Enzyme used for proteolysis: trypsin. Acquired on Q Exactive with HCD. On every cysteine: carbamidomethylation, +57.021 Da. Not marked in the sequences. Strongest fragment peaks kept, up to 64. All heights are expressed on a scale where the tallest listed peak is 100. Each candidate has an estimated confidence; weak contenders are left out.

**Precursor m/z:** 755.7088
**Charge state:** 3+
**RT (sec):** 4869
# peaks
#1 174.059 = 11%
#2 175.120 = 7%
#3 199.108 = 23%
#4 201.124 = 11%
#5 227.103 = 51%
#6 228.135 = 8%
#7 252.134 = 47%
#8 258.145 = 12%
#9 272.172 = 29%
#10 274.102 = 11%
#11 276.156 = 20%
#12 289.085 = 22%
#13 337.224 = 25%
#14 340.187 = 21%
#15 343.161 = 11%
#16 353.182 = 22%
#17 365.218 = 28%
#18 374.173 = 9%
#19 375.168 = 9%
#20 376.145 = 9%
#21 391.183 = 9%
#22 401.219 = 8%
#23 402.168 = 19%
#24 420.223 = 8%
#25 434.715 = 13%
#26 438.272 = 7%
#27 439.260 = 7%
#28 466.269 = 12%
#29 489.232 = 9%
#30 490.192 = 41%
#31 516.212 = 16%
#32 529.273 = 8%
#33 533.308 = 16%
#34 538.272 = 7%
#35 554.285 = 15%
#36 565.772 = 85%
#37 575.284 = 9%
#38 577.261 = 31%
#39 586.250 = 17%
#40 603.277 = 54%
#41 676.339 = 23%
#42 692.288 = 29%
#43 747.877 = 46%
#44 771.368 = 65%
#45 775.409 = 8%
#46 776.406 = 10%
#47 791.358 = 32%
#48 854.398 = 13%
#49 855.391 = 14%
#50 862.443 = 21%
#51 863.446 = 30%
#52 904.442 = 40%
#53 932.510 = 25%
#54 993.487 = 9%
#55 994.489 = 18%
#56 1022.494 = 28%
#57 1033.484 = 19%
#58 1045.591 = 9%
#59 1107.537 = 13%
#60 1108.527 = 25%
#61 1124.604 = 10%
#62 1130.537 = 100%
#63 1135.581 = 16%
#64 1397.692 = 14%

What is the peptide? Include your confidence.
NPYDIPAPPGLPEIVDWDEK
ID confidence: 99%
Competing matches: none

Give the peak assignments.
y2 at 276.156 | y3 at 391.183 | y4 at 577.261 | y5 at 692.288 | y6 at 791.358 | y7 at 904.442 | y8 at 1033.484 | y9 at 1130.537 | y9 2+ at 565.772 | y12 at 1397.692 | y13 2+ at 747.877 | b3 at 375.168 | b4 at 490.192 | b5 at 603.277 | b7 at 771.368 | b10 at 1022.494 | b11 at 1135.581 | y2-H2O at 258.145 | b5-NH3 at 586.250 | a5 at 575.284 | int PE-CO at 199.108 | int PE at 227.103 | int PPG at 252.134 | int LPE at 340.187 | int PPGL at 365.218 | int PAPPG at 420.223 | int PYDI at 489.232 | int VDWD at 516.212 | int PAPPGL at 533.308 | int PEIVD at 554.285